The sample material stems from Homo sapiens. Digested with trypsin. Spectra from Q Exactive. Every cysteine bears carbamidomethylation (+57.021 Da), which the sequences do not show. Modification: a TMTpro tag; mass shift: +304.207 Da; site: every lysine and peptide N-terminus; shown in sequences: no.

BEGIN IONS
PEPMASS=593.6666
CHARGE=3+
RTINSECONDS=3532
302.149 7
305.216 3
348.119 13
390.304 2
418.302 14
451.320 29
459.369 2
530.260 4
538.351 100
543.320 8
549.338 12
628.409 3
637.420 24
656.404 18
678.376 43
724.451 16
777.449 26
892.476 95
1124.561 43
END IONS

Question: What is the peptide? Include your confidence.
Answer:
1. IMEVDYSVSK: 0.99

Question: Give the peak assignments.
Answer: [(538.351, "y2"), (892.476, "b5"), (678.376, "b3"), (1124.561, "b7-H2O"), (451.320, "y1"), (777.449, "b4"), (637.420, "y3"), (724.451, "y4"), (418.302, "b1"), (549.338, "b2"), (305.216, "cleaved tag"), (390.304, "a1")]

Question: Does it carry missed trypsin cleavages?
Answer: Missed sites: 0.